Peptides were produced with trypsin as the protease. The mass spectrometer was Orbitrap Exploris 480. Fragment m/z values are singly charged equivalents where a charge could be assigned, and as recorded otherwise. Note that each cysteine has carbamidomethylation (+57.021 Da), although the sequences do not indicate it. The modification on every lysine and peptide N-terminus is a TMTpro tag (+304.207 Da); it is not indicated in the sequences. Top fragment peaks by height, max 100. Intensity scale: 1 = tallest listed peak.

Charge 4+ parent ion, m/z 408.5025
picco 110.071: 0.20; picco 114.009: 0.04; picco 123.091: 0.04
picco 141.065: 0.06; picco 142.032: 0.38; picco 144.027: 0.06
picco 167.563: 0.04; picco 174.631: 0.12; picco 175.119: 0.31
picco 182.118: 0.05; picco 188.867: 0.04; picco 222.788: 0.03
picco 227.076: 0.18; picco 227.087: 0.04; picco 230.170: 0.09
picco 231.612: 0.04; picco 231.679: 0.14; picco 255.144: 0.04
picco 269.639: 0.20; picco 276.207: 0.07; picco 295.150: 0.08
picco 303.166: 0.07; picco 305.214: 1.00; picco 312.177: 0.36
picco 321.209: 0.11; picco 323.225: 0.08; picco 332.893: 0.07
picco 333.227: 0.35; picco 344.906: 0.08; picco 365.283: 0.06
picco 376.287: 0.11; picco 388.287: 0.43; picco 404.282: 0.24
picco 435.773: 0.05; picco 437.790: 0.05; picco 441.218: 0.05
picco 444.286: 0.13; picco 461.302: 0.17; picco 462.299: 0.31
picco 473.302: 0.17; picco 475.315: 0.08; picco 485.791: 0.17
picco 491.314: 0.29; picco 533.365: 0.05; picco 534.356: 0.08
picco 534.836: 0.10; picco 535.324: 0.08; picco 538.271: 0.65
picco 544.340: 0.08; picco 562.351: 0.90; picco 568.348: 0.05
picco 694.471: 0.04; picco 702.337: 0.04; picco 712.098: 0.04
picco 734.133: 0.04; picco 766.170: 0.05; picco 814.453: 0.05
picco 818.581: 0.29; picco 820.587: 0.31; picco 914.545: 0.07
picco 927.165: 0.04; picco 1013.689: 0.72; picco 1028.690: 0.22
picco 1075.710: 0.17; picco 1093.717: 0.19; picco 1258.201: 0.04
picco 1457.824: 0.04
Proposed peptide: VSAVKPEHR, 99%
Monoisotopic mass: 1629.9812 Da
Cleavages seen: 8 of 8
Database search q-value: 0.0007
Measured neutral mass: 1629.981 Da
Order not fixed by the main ion series: none
Interpreted peaks: tag ion = 305.214 | b3 = 562.351 | y4 = 538.271 | y2 = 312.177 | y1 = 175.119 | b2 = 491.314 | b1 = 404.282 | y4++ = 269.639 | H immonium = 110.071 | b5 = 1093.717 | b2-H2O = 473.302 | b5-H2O = 1075.710 | y5++ = 485.791 | a1 = 376.287 | y2-NH3 = 295.150 | a3 = 534.356 | y6++ = 535.324 | b3-H2O = 544.340 | y3 = 441.218